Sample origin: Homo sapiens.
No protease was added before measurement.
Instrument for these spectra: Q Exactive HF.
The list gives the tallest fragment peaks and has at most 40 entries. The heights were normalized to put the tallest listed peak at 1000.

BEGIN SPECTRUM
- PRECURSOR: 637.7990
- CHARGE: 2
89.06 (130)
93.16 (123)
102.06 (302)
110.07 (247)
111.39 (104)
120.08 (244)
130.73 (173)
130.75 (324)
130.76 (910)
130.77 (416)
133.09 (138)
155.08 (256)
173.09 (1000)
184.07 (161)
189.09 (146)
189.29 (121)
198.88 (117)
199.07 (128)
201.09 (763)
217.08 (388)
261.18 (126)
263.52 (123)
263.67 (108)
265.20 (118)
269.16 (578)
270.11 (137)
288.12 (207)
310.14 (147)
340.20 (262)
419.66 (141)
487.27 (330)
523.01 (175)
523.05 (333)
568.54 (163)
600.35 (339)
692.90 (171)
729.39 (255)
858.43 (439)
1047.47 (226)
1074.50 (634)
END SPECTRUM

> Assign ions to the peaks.
mz,ion
269.16,y(2)
340.20,y(3)
487.27,y(4)
600.35,y(5)
729.39,y(6)
858.43,y(7)
1074.50,y(9)
201.09,b(2)
288.12,b(3)
270.11,b(3)-H2O
173.09,a(2)
189.09,internal-ES-CO
199.07,internal-ES-H2O
217.08,internal-ES
102.06,immonium E
110.07,immonium H
120.08,immonium F

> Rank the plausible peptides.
{"AESEEEIFAHL": "high"}

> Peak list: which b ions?
b2 and b3.

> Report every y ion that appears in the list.
y2, y3, y4, y5, y6, y7 and y9.